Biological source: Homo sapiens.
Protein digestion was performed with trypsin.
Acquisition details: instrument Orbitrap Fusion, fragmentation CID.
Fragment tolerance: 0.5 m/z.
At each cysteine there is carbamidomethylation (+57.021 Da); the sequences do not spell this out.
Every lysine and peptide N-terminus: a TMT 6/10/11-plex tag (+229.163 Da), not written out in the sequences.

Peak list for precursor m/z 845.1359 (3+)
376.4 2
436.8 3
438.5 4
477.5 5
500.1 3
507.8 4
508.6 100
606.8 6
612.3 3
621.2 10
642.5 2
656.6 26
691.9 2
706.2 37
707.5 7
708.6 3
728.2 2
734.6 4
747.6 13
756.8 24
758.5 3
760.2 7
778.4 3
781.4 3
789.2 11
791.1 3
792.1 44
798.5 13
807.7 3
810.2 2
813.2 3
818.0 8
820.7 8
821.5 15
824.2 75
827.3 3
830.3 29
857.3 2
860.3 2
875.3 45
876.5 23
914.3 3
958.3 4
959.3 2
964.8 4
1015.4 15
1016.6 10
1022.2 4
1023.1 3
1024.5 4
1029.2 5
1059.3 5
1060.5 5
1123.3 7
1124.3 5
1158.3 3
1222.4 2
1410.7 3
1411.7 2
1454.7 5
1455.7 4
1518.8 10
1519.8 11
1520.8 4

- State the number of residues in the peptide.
  Residue count: 17.

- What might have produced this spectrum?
    KQNADPQAVTM[+15.9949]PATETK | very high, 99%

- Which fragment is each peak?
  376.4 is y1, 477.5 is y2, 508.6 is b5 2+, 621.2 is b7 2+, 656.6 is b8 2+, 706.2 is b9 2+, 707.5 is y4, 708.6 is y4 isotope, 747.6 is b10-H2O 2+, 756.8 is b10 2+, 778.4 is y5, 830.3 is b11 2+, 875.3 is y6, 876.5 is y6 isotope, 914.3 is b13 2+, 964.8 is b14 2+, 1015.4 is b5, 1016.6 is b5 isotope, 1029.2 is b15 2+, 1518.8 is y12, 1519.8 is y12 isotope